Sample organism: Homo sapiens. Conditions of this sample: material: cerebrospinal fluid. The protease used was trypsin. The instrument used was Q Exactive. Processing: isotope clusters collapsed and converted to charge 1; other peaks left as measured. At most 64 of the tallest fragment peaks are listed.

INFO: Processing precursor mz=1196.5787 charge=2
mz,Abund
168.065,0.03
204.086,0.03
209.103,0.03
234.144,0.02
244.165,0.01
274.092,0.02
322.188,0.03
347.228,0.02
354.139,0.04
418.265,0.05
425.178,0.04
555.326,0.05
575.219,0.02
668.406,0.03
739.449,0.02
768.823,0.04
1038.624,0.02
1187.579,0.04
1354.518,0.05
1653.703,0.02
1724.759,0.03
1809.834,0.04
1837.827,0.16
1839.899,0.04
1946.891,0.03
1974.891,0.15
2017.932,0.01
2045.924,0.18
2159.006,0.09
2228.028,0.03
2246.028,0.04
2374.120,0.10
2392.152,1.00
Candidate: AFC[+57.0215]SFQIYAVPWQGTM[+57.0215]TLSK (prob. 0.20) / [+57.0215]-AFC[+57.0215]SFQIYAVPWQGTMTLSK (prob. 0.15) / PPM[+15.9949]TNITDLRVQVC[+57.0215]SC[+57.0215]RNSK (prob. 0.10)
Explained peaks for the first candidate:
m/z 234.14: y2
m/z 347.23: y3
m/z 2017.93: a17
m/z 2045.92: b17
m/z 2159.01: b18
m/z 2228.03: b19-H2O
m/z 2246.03: b19
m/z 2392.15: precursor